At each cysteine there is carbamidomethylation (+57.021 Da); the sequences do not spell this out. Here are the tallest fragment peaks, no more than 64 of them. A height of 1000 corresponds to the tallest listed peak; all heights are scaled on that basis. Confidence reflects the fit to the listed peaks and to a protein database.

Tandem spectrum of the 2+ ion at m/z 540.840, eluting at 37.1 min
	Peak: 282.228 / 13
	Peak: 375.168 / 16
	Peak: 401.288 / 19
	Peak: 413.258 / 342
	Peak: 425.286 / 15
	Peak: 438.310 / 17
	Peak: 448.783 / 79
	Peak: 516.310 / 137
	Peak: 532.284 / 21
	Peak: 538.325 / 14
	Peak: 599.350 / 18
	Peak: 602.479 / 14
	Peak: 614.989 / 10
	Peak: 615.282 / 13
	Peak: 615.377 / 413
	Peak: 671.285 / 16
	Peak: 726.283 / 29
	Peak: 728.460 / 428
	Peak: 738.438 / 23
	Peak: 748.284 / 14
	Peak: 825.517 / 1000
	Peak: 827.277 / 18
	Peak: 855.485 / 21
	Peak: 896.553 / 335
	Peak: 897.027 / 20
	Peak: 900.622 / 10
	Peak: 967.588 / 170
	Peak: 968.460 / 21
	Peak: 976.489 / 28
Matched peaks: {"y7": 825.517, "y6": 728.460, "y5": 615.377, "y7 2+": 413.258, "y8": 896.553, "y9": 967.588, "y4": 516.310, "y8 2+": 448.783, "y3": 401.288}
Possible sequences: {"LAAPIVDLLR": 0.99}
Mods: none; Calculated monoisotopic mass: 1079.6703 Da; Share of listed intensity explained: 89%; Backbone bonds with an ion: 7 of 9; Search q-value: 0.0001; Protein: Non-heme halogenase (PDIGIT_LOCUS13718, A0A9W4UPH7); Location: 530-539; Species: Periconia digitata; Observed mass: 1079.665 Da; Order taken from the database: L8-R10

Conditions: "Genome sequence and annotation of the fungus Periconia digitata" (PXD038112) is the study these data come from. The sample originates from Periconia digitata. Recorded for this sample: strain: Y3 (CNCM I-4278); material: mycelium. Peptides were produced with trypsin as the protease. Instrument of acquisition: timsTOF Pro.